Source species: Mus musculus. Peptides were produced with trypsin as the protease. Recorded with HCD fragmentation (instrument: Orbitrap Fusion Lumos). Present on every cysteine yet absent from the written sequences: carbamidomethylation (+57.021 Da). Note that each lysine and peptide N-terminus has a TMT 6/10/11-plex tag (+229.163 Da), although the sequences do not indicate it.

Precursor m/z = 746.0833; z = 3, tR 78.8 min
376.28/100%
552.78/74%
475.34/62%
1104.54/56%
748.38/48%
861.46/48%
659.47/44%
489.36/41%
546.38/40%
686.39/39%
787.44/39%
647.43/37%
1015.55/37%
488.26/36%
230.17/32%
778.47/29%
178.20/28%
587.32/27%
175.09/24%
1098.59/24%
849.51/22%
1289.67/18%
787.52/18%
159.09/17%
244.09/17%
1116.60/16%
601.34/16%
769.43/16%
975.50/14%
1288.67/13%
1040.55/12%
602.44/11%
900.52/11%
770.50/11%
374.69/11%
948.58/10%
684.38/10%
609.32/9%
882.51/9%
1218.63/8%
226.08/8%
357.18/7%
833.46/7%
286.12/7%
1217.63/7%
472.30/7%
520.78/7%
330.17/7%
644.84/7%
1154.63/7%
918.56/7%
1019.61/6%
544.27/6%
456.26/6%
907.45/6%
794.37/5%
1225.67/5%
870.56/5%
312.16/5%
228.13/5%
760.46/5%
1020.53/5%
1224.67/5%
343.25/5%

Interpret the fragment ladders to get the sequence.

Neutral mass 2235.228 Da (precursor m/z 746.0833, 3+).

In the y series, reading runs from the C-terminus and begins at water plus a proton (19.018):
y1 376.28: +357.26 = K(+229.16)
y2 475.34: +99.06 = V
y3 546.38: +71.04 = A
y4 647.43: +101.05 = T
y5 778.47: +131.04 = M
y6 849.51: +71.04 = A
y7 948.58: +99.07 = V
y8 1019.61: +71.03 = A
Step from the final y ion to the whole peptide (MH+): 1216.63 = a stretch of undetermined residues

Start at 1.007 (a proton) and follow the b series from the N-terminus:
b1 343.25: +342.24 = L/I with the terminal +229.16
b2 472.30: +129.05 = E
b3 601.34: +129.04 = E
b4 748.38: +147.04 = M(+15.99)
b5 861.46: +113.08 = L/I
b6 975.50: +114.04 = N
b7 1104.54: +129.04 = E
b8 1217.63: +113.09 = L/I
b9 1288.67: +71.04 = A

The peptide LEEM[Oxidation]INELAVAMTAVK is the match, with a theoretical mass of 2235.226 Da. The steps do not tell L from I, so the letters chosen there are not shown by the ladders.

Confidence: almost certain, 99%
Assigned peaks: y(1) = 376.28; y(2) = 475.34; y(3) = 546.38; y(4) = 647.43; y(5) = 778.47; y(6) = 849.51; y(7) = 948.58; y(8) = 1019.61; b(1) = 343.25; b(2) = 472.30; b(3) = 601.34; b(4) = 748.38; b(5) = 861.46; b(6) = 975.50; b(7) = 1104.54; b(8) = 1217.63; b(9) = 1288.67; y(5)-H2O = 760.46; b(4)-CH4SO = 684.38; b(7)-CH4SO = 1040.55; b(9)-CH4SO = 1224.67; a(5) = 833.46; int. NE-H2O = 226.08; int. IN = 228.13; int. NE = 244.09; int. INE = 357.18; whole tag = 230.17; b(8) isotope = 1218.63; b(9)-CH4SO isotope = 1225.67; b(9) isotope = 1289.67